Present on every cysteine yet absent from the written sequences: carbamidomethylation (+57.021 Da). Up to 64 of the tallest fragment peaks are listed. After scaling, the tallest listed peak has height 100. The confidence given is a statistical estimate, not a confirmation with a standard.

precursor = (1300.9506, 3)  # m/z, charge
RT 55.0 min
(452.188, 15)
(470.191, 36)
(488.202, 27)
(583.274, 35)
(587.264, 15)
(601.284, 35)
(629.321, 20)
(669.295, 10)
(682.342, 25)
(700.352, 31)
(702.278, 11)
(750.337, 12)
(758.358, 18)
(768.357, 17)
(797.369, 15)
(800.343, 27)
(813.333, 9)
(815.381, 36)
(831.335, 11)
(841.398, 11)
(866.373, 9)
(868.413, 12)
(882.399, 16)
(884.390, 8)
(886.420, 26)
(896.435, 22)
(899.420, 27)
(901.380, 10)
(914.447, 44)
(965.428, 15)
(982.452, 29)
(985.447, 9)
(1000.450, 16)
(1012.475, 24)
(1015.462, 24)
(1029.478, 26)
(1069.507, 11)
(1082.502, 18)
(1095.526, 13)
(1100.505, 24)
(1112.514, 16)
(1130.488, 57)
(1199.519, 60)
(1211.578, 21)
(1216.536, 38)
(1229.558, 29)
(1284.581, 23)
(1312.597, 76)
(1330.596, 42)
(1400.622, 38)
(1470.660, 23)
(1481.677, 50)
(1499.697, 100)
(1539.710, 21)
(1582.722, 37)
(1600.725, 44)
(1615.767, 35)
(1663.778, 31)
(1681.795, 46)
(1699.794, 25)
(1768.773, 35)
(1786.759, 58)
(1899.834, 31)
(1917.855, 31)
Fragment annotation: 1615.767 y15 | 1917.855 y19 | 488.202 b5 | 601.284 b6 | 700.352 b7 | 815.381 b8 | 914.447 b9 | 1029.478 b10 | 1100.505 b11 | 1229.558 b12 | 1400.622 b14 | 1499.697 b15 | 1600.725 b16 | 1699.794 b17 | 841.398 y8-NH3 | 1211.578 y11-H2O | 470.191 b5-H2O | 583.274 b6-H2O | 682.342 b7-H2O | 797.369 b8-H2O | 896.435 b9-H2O | 1082.502 b11-H2O | 1481.677 b15-H2O | 1582.722 b16-H2O | 1681.795 b17-H2O
Rank 1: EGDSVIVDVDAEGNVTVLNGGSGTPTTSLEEQEDSLPVA (0.90)
Calculated monoisotopic mass: 3899.8284 Da; Explained intensity: 47%

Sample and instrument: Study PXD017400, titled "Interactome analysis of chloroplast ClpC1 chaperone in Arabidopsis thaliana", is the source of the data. The specimen is from Arabidopsis thaliana. The proteins underwent trypsin digestion. Source instrument: Q Exactive.